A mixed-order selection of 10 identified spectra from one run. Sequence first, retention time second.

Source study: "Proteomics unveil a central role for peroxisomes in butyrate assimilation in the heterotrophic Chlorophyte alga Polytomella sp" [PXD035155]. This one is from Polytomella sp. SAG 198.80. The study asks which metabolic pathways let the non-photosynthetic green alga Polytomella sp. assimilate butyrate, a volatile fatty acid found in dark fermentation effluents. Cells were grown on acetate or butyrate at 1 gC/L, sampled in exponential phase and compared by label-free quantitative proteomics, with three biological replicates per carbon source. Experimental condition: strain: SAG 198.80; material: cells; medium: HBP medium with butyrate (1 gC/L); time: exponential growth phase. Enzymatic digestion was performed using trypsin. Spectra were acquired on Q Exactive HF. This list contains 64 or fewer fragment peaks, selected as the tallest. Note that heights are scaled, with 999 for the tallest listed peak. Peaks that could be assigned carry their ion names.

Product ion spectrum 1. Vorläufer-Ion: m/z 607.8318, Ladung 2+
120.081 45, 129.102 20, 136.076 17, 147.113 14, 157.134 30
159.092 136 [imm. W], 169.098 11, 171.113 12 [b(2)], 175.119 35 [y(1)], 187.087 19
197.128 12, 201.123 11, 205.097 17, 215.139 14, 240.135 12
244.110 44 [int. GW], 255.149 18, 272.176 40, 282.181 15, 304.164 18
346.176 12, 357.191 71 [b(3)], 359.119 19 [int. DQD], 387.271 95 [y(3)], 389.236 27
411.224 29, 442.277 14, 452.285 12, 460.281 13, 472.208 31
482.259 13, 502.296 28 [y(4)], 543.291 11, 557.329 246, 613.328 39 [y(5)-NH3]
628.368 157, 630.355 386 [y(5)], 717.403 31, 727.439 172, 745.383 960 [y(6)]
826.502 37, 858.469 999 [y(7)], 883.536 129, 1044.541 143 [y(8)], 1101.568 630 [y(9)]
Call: LGWIDQDLVR (near certain)
RT (min): 39.5

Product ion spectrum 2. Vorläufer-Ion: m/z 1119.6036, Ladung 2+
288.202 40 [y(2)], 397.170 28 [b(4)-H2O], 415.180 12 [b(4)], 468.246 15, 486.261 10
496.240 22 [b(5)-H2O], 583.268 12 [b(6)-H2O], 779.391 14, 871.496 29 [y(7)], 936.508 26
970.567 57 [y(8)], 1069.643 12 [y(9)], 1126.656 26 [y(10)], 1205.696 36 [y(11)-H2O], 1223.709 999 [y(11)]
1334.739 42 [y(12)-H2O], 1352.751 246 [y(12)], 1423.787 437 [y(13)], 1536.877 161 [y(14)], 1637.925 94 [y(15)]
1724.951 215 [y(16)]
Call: ELGDVSTLAEPGVVQQLVDLR (near certain)
RT (min): 57.1

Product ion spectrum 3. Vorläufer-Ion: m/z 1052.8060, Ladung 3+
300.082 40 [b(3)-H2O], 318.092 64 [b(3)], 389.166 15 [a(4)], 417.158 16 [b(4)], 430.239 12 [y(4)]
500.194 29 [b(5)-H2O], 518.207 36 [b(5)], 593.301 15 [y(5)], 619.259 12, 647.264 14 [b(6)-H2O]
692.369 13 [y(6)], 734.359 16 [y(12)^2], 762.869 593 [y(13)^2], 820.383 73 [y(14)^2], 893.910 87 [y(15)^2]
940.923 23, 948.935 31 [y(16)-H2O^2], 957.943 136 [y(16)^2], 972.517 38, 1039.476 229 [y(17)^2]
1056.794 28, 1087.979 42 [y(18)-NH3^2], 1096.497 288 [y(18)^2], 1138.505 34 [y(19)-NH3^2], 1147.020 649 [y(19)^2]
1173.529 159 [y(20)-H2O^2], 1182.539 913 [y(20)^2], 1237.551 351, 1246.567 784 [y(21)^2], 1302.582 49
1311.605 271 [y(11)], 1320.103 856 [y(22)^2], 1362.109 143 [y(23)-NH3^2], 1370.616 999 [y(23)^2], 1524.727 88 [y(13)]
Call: DSDVTFQATNYQFDGRPC[Carbamidomethyl]SFQVYSPAR (near certain)
RT (min): 37.6

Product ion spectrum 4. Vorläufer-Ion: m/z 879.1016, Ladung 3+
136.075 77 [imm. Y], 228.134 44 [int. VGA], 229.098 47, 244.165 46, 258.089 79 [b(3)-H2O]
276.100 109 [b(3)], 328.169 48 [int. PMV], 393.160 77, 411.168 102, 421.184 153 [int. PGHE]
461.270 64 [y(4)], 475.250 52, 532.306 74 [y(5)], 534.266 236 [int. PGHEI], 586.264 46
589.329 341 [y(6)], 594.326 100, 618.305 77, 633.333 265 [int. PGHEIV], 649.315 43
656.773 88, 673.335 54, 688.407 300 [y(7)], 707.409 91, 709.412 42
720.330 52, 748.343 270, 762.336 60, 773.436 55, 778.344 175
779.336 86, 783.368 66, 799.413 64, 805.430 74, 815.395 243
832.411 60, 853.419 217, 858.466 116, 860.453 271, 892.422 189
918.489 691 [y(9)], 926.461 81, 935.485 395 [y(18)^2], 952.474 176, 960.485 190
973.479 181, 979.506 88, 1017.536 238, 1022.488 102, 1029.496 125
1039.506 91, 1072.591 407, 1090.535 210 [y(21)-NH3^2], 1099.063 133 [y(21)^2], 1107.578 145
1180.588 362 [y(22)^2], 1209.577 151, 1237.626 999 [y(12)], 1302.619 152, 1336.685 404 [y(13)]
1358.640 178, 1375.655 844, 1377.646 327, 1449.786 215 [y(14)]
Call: MGSYPMVPGHEIVGYVTEVGANVTK (near certain)
RT (min): 48.3

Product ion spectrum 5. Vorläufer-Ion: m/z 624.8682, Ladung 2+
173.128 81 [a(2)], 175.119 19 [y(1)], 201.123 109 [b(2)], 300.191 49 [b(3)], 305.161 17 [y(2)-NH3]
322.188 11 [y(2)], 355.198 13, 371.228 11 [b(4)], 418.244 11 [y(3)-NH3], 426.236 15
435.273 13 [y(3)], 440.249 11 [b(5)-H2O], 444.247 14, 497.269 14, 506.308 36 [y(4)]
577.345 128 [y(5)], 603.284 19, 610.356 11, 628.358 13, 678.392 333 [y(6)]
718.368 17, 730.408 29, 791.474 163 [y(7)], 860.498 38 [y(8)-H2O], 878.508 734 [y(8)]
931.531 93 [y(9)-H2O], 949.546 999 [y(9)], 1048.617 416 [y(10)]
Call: SLVASLTAALFR (near certain)
RT (min): 62.2

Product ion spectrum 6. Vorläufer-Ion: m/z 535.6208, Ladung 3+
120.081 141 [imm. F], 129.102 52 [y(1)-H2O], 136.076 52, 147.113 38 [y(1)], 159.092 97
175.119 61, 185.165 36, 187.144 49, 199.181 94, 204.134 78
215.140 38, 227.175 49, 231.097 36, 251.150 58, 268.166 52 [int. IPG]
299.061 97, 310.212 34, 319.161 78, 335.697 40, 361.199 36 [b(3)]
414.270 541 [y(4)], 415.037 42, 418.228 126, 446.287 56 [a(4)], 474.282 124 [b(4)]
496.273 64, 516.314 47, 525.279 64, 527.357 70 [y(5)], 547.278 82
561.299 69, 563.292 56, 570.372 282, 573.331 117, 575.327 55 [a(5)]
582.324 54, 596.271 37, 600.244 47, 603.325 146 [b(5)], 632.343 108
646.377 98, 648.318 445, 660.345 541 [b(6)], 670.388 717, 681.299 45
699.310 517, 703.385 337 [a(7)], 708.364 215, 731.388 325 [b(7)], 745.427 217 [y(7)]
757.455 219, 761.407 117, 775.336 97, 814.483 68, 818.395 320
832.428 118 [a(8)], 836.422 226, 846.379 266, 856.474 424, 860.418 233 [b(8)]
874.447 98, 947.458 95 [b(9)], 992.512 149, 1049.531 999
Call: RFGLEGAESMIPGIK (near certain)
Probably co-isolated: LLLTLGGVQFEEKR (3+, m/z 534.98): y(1) 175.119, b(2) 227.175, y(4) 561.299, y(5) 708.364, y(6) 836.422, y(8) 992.512, y(9) 1049.531
RT (min): 38.6

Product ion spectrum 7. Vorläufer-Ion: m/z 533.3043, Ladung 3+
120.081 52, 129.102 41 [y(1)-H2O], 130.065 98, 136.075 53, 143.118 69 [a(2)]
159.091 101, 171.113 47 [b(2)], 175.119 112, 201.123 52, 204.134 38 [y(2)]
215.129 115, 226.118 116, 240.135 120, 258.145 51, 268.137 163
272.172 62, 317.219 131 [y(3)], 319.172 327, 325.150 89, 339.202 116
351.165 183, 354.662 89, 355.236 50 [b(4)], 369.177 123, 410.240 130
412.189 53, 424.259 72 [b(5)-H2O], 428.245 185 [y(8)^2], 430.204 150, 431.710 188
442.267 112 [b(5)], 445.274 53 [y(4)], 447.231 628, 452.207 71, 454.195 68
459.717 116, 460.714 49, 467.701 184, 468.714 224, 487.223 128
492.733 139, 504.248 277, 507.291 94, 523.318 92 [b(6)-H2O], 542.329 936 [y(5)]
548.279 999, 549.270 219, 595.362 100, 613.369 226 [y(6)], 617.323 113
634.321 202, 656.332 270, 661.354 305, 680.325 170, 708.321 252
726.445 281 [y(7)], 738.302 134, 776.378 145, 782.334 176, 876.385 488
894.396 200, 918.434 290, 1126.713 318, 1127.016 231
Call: VALASVAMELAPQLGK (near certain)
RT (min): 51.4

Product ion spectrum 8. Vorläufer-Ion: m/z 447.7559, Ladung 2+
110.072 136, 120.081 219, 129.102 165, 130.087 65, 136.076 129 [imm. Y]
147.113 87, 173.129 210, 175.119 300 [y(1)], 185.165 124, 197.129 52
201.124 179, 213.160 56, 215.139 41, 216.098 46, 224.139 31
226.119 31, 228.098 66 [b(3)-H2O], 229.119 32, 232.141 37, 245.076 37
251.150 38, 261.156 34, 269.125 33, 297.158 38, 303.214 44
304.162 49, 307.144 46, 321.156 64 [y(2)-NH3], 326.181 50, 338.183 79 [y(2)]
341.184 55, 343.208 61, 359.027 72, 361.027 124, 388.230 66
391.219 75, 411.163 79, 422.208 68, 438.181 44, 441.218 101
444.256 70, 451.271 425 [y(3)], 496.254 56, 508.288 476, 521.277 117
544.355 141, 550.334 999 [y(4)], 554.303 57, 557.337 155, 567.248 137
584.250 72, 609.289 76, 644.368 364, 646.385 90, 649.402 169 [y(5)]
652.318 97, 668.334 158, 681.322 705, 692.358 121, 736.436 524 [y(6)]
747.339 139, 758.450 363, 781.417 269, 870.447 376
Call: GTSVVLYR (near certain)
RT (min): 16.1

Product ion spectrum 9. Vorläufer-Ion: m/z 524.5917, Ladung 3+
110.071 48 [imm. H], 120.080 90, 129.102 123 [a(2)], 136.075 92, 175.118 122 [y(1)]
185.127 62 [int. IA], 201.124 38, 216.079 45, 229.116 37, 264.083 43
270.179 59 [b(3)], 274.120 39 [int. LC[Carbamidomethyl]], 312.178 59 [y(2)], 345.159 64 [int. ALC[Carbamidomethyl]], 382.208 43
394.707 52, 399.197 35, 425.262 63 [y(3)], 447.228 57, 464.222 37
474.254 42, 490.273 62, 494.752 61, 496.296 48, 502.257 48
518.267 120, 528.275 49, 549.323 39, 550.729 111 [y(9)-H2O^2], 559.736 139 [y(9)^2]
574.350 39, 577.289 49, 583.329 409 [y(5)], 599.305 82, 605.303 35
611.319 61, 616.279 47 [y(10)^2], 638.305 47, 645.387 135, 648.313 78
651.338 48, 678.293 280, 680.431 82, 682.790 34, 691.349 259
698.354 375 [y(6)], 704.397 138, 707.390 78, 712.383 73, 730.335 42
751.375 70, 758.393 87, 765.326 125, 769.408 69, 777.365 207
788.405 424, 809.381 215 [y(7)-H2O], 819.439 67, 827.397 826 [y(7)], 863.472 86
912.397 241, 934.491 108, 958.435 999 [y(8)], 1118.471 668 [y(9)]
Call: GVIALC[Carbamidomethyl]MEDGTLHR (near certain)
RT (min): 27.3

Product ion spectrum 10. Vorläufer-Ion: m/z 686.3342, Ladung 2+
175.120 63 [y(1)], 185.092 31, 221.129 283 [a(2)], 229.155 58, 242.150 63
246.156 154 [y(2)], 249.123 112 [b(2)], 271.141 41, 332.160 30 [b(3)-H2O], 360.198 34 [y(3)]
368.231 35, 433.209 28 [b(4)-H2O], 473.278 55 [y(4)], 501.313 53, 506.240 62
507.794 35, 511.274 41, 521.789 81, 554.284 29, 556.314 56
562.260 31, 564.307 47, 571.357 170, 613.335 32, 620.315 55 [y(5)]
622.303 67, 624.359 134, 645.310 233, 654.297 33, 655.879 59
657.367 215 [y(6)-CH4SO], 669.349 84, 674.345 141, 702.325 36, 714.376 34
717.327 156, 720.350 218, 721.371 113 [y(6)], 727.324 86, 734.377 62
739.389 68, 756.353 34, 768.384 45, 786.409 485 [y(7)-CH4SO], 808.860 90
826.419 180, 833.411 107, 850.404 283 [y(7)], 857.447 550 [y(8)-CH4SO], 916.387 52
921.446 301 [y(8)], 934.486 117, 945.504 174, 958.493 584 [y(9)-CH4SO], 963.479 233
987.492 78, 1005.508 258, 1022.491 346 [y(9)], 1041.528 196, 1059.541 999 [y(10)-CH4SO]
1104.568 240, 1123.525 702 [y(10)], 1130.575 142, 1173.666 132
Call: TFTTAETM[Oxidation]LNAR (near certain)
RT (min): 16.1